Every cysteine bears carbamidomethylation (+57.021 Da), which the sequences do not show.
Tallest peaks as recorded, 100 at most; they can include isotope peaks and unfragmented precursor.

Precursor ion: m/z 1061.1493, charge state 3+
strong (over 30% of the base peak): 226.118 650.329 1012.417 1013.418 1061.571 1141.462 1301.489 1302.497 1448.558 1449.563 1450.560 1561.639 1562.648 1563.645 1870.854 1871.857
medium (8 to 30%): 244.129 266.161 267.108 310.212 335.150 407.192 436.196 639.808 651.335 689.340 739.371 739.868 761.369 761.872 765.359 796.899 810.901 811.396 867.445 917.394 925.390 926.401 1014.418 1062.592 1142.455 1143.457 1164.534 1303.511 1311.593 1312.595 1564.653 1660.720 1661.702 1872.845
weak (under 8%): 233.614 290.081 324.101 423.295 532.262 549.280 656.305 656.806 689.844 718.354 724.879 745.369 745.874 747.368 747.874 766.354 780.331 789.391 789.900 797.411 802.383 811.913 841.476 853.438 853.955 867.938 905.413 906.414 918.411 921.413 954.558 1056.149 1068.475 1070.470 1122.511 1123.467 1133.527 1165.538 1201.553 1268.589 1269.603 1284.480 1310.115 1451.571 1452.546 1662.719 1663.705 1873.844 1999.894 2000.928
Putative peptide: (+43.01)-TVYCNVHKHEPLVLFCESCDTLTCR (0.99)
Modifications: carbamylation on the N-terminus | Molecular formula: C134H209N39O43S4 | Theoretical neutral mass: 3180.4249 Da | Precursor mass error: +0.4 ppm | Share of listed intensity explained: 77% | Organism: Homo sapiens | Precursor neutral mass: 3180.426 Da | Order taken from the database: T1-V2, C4-V6, K8-H9, P11-L12, C24-R25
Peak assignments: b2-H2O at 226.118, b2 at 244.129, int(HK) at 266.161, int(HE) at 267.108, int(CE) at 290.081, int(PLV) at 310.212, int(YC) at 324.101, y2 at 335.150, b3 at 407.192, int(PLVL) at 423.295, y3 at 436.196, y4-NH3 at 532.262, y4 at 549.280, y5 at 650.329, y5 13C at 651.335, b10 2+ at 656.305, b10 2+ 13C at 656.806, b12 2+ at 761.369, b12 2+ 13C at 761.872, y6 at 765.359, b6 at 780.331, b13-NH3 2+ at 802.383, b13 2+ at 810.901, b13 2+ 13C at 811.396, b14 2+ at 867.445, b14 2+ 13C at 867.938, b7 at 917.394, y7 at 925.390, y7 13C at 926.401, y8 at 1012.417, y8 13C at 1013.418, y8 13C2 at 1014.418, y9 at 1141.462, b9-H2O at 1164.534, b9-H2O 13C at 1165.538, y19 2+ at 1201.553, y10-NH3 at 1284.480, y10 at 1301.489, y10 13C at 1302.497, y10 13C2 at 1303.511, b10 at 1311.593, b10 13C at 1312.595, y11 at 1448.558, y11 13C at 1449.563, y11 13C2 at 1450.560, y11 13C3 at 1451.571, y12 at 1561.639, y12 13C at 1562.648, y12 13C2 at 1563.645, y12 13C3 at 1564.653, y13 at 1660.720, y15 at 1870.854, y15 13C at 1871.857, y15 13C2 at 1872.845, y15 13C3 at 1873.844, y16 at 1999.894

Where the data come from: Species: Homo sapiens. Conditions of this sample: material: lung tissue; clinical group: lung squamous cell carcinoma tumor; method: label-free LC-MS/MS, Q Exactive, basic reversed-phase fractionation; fraction: bRPLC fraction 02. The proteins were cleaved with trypsin. The peptide ions were fragmented by HCD.